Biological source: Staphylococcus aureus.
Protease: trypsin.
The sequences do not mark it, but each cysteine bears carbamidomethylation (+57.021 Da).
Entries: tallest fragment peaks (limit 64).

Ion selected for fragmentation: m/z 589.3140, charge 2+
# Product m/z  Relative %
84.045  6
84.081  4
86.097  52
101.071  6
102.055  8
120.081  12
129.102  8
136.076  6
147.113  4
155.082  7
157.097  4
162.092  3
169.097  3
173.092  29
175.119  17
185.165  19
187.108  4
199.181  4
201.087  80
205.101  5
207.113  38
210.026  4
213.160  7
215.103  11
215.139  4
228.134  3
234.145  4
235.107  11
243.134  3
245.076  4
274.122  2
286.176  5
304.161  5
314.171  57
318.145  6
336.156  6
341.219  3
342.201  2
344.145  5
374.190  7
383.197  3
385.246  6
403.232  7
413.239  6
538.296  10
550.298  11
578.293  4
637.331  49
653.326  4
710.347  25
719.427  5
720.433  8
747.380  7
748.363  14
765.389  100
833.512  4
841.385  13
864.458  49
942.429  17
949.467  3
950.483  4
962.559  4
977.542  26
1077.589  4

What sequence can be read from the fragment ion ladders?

Neutral mass 1176.613 Da (precursor m/z 589.3140, 2+).

y ladder from the C-terminus, baseline water + proton = 19.018:
y1 175.119: +156.101 = R
y2 304.161: +129.042 = E
y3 403.232: +99.071 = V
y4 550.298: +147.066 = F
y5 637.331: +87.033 = S
y6 765.389: +128.058 = Q
y7 864.458: +99.069 = V
y8 977.542: +113.084 = L/I
Beyond the last y ion, up to the whole peptide (MH+): 200.08 = a gap that fits A + E (order open)

With a proton (1.007) as the starting point, the b ladder from the N-terminus reads:
b2 201.087: +200.080 = a gap that fits A + E (order open)
b3 314.171: +113.084 = L/I
b4 413.239: +99.068 = V

The steps fix [200.080 Da]LVQSFVER, where a mass stands for residues that they leave open. Each L may be isoleucine.

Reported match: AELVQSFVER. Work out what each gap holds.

200.080 = AE (calculated 200.080)
Whole peptide: calculated 1176.614 Da, measured 1176.613.

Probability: 99%
Fragment assignments:
- y1+, 175.12
- y2+, 304.16
- y3+, 403.23
- y4+, 550.30
- y5+, 637.33
- y6+, 765.39
- y6++, 383.20
- y7+, 864.46
- y8+, 977.54
- b2+, 201.09
- b3+, 314.17
- b4+, 413.24
- y6-H2O+, 747.38
- y6-NH3+, 748.36
- y6-H2O++, 374.19
- a2+, 173.09
- a3+, 286.18
- a4+, 385.25
- internal LV-CO, 185.17
- internal LV, 213.16
- internal EL-CO, 215.14
- internal VQ, 228.13
- internal EL, 243.13
- internal LVQ, 341.22
- internal ELV, 342.20
- immonium E-H2O, 84.05
- immonium L/I, 86.10
- immonium Q, 101.07
- immonium E, 102.06
- immonium F, 120.08
Likely also present: SFTMGDYVTR/2 at m/z 588.77, with b2+ 235.11, b3+ 336.16, y4+ 538.30, y5+ 653.33, y6+ 710.35, y7+ 841.39, y8+ 942.43